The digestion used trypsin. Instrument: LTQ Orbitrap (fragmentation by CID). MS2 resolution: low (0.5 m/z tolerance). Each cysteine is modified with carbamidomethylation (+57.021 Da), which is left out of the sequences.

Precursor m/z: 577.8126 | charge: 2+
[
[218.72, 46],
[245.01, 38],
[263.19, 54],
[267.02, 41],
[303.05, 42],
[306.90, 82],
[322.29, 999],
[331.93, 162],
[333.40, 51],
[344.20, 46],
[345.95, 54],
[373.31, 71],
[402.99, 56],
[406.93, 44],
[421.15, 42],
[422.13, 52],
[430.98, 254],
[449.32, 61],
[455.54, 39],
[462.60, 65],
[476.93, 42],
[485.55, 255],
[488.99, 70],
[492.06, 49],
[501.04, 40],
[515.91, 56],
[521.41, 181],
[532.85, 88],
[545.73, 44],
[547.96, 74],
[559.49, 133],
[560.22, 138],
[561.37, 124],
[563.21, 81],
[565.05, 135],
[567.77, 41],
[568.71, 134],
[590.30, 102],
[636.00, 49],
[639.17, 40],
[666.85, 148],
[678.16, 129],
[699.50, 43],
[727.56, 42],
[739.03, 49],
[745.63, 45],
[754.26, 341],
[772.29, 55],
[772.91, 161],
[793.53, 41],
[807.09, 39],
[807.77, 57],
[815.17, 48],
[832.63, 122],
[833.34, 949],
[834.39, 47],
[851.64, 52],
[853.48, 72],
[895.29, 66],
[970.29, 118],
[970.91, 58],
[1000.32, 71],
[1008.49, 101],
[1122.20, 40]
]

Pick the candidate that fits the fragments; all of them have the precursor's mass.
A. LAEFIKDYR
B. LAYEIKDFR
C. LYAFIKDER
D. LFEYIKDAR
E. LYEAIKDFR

LAYEIKDFR (B). Counting the matched b and y ions gives 4 for A, 10 for B, 3 for C, 4 for D and 7 for E.

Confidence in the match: 0.99
Identified fragments:
322.29 → y2
565.05 → y4
678.16 → y5
970.29 → y7
485.55 → y7^2+
521.41 → y8^2+
590.30 → b5
833.34 → b7
815.17 → b7-H2O
568.71 → precursor-H2O^2+
834.39 → b7 M+1